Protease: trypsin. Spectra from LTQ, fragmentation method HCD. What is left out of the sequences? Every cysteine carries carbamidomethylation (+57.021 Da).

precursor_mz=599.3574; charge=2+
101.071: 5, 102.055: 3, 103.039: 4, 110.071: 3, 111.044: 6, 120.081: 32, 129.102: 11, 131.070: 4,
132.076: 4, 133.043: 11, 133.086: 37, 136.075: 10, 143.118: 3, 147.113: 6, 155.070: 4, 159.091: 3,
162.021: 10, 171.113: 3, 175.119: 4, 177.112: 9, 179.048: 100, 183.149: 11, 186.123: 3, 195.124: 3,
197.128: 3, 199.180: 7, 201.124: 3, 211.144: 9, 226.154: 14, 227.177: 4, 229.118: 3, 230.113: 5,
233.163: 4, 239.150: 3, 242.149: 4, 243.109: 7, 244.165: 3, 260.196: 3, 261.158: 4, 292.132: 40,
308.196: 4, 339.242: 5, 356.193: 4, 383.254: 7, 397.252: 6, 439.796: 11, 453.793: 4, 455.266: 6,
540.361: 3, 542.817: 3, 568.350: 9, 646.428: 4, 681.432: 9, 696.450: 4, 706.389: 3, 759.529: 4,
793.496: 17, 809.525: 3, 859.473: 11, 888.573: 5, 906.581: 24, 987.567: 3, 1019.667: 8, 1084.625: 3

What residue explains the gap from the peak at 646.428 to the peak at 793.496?
The spacing comes out at 147.068. That corresponds to phenylalanine (F), residue mass 147.068.

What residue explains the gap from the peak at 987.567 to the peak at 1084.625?
Peak-to-peak difference 97.058; matches proline (P), residue mass 97.053.

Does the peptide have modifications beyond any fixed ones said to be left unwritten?
No, none.

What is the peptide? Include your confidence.
LPKPPLFLLC
P(correct): 99%

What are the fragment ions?
* 120.081 = immonium F
* 133.043 = immonium C(cam)
* 179.048 = y1
* 183.149 = a2
* 199.180 = int LL-CO
* 211.144 = b2
* 226.154 = int PK
* 227.177 = int LL
* 233.163 = int LF-CO
* 261.158 = int LF
* 292.132 = y2
* 308.196 = int PPL
* 339.242 = b3
* 397.252 = b7 2+
* 453.793 = b8 2+
* 455.266 = int PPLF
* 542.817 = y9 2+
* 568.350 = int PPLFL
* 646.428 = b6
* 681.432 = int PPLFLL
* 793.496 = b7
* 859.473 = y7
* 888.573 = b8-H2O
* 906.581 = b8
* 987.567 = y8
* 1019.667 = b9
* 1084.625 = y9

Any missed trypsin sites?
No missed cleavages.

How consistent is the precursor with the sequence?
The calculated value is m/z 599.3568, and the resulting error is +0.9 ppm.

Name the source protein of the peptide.
Protein argonaute 9 (AGO9, Q84VQ0), residues 544 to 553; the same sequence is also encoded elsewhere (other genes: 3).